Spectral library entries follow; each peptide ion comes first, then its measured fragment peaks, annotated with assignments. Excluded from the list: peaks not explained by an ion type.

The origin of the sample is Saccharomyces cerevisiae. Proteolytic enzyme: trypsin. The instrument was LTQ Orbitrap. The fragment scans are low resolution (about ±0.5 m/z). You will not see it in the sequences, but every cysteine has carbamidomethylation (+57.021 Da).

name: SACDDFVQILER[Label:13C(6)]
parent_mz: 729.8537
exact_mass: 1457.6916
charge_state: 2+
masses: [423.37,434.21,531.30,536.38,549.18,641.97,650.77,664.45,678.25,686.57,696.28,763.49,777.26,795.26,906.43,910.57,923.36,1018.40,1025.56,1140.59]
heights: [58,7,6,40,10,17,100,87,21,6,21,59,22,40,5,27,16,14,20,33]
ion: ["y3","b4","b5-H2O","y4","b5","y10-H2O++","y10++","y5","b6-H2O","y11++","b6","y6","b7-H2O","b7","b8-NH3","y7","b8","b9-H2O","y8","y9"]
Posterior probability: 99%

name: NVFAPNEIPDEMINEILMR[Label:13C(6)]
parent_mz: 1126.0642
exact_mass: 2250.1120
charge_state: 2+
masses: [425.33,432.44,667.45,755.30,772.45,773.41,781.48,868.51,869.58,885.47,886.56,894.63,910.54,946.08,1019.54,1025.58,1026.62,1154.61,1226.55,1348.72,1366.53,1367.68,1470.58,1479.67,1480.80,1608.83,1819.99,1820.92,1890.91]
heights: [3,2,3,3,3,1,6,14,2,17,2,2,38,22,18,7,2,3,1,1,100,20,4,11,2,3,23,6,4]
ion: ["y3","b4","y5","b7-NH3","b7","b7 isotope","y6","b8-NH3","b8-NH3 isotope","b8","b8 isotope","y7","y15++","y16++","y17++","y8","y8 isotope","y9","b11","y11-H2O","y11","y11 isotope","b13","y12","y12 isotope","y13","y15","y15 isotope","y16"]
Posterior probability: 99%

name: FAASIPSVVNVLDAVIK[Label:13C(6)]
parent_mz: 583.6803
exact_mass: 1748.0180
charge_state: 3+
masses: [436.91,439.31,488.72,490.32,543.26,630.66,664.43,665.48,763.53,773.37,801.81,877.39,986.46]
heights: [16,12,12,22,68,30,100,21,10,12,25,30,18]
ion: ["b9++","y8++","y9++","b5","b11++","y12++","y6","y6 isotope","y7","b8","y16++","y8","b10"]
Posterior probability: 99%

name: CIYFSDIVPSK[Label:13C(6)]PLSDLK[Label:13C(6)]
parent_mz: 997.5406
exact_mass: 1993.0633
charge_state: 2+
masses: [437.14,468.41,556.29,567.20,584.28,779.52,786.43,794.53,812.61,860.89,871.27,881.46,882.55,899.33,988.77,1095.68,1208.74,1323.69,1410.74,1557.75,1710.97,1711.76,1712.83,1720.81,1728.82,1729.81]
heights: [20,14,21,11,10,15,24,12,34,31,11,38,64,52,20,100,47,20,39,20,11,25,11,13,89,19]
ion: ["b3","y4","a4","b4-NH3","b4","y14++","b6","y7-H2O","y7","y15++","a7","b7-H2O or y8-H2O","y8-NH3","b7","precursor-H2O++","y10","y11","y12","y13","y14","b15-H2O","b15-NH3","b15-NH3 isotope","y15","b15","b15 isotope"]
Posterior probability: 99%